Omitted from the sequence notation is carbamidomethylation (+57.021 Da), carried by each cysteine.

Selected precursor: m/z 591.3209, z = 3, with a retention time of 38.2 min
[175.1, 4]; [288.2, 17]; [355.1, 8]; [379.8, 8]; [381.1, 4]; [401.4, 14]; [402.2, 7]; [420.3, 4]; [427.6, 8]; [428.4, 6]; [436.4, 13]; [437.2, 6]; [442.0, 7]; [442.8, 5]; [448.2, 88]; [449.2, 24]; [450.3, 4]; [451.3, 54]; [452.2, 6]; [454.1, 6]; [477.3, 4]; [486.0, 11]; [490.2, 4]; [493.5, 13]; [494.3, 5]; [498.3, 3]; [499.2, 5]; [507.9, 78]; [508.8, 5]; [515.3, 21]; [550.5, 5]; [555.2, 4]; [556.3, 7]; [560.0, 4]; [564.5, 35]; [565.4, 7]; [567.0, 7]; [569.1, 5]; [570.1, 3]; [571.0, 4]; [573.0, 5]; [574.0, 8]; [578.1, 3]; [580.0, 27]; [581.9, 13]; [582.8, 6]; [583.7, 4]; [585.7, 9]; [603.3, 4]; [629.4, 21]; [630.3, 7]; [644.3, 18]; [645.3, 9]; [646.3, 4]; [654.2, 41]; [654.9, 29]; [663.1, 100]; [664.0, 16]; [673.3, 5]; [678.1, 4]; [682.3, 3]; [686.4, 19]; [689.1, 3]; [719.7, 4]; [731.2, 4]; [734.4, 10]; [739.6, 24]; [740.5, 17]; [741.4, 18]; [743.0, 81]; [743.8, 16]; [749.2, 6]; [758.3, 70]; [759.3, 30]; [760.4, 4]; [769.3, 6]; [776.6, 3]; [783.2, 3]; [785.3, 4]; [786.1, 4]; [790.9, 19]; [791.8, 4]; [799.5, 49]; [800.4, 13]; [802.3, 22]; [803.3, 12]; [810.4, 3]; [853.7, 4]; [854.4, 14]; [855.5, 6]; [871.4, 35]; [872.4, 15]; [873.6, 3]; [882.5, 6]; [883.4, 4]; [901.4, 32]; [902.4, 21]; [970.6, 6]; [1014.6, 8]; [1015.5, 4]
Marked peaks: 175.1 (y1), 379.8 (y6++), 436.4 (y7++), 451.3 (b9++), 507.9 (b10++), 515.3 (y9++), 564.5 (y10++ or b11++), 644.3 (y5 or b6), 686.4 (b13++), 741.4 (y6-NH3), 758.3 (y6), 759.3 (y6 13C), 799.5 (b15++), 854.4 (y7-NH3), 855.5 (y7-NH3 13C), 871.4 (y7), 872.4 (y7 13C), 901.4 (b9), 902.4 (b9 13C), 1014.6 (b10), 1015.5 (b10 13C)
Match: LNNSKSVASLNRSPER (moderate)

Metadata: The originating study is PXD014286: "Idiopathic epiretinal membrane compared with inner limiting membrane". The material is from Homo sapiens. Conditions of this sample: material: epiretinal membrane; clinical group: idiopathic epiretinal membrane. Digestion of the proteins employed trypsin. Note that the data were acquired on Orbitrap Fusion with CID fragmentation. MS2 resolution: low (0.5 m/z tolerance).